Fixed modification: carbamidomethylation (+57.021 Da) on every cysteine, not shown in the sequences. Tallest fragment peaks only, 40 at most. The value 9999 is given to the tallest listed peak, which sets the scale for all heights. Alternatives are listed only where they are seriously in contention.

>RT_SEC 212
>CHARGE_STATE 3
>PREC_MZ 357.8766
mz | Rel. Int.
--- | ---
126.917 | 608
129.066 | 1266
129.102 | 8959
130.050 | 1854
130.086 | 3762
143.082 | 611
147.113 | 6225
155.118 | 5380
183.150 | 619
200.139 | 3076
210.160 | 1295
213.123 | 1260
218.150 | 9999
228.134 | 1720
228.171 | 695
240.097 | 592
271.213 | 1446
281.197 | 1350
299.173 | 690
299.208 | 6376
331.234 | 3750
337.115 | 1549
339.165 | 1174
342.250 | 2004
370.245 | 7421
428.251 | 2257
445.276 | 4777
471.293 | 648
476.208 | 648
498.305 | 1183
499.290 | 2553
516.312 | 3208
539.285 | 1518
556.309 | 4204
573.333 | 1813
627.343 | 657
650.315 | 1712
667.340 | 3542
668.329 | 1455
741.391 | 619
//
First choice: KVAAEQNLAK (99%)
Calculated monoisotopic mass: 1070.6084 Da | Mass error: -0.4 ppm | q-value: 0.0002 | Observed mass: 1070.608 Da | Stretches of unproven order: K1-V2
Explained peaks: 129.102 -> y1-H2O; 130.086 -> y1-NH3; 143.082 -> internal-AA; 147.113 -> y1; 200.139 -> y2-H2O; 210.160 -> b2-H2O; 218.150 -> y2; 228.134 -> internal-NL; 228.171 -> b2; 271.213 -> a3; 281.197 -> b3-H2O; 299.173 -> internal-NLA; 299.208 -> b3; 331.234 -> y3; 342.250 -> a4; 370.245 -> b4; 428.251 -> y4-NH3; 445.276 -> y4; 471.293 -> a5; 499.290 -> b5; 556.309 -> y5-NH3; 573.333 -> y5; 627.343 -> b6; 741.391 -> b7

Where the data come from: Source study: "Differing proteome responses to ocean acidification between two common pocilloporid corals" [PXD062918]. The specimen is from Stylophora pistillata. The sample: material: whole body tissue; treatment: seawater pCO2 ~940 ppm; time: 62 days; medium: seawater at 28 C; method: Q Exactive HF, label-free. Protease used: trypsin. Fragmented using HCD.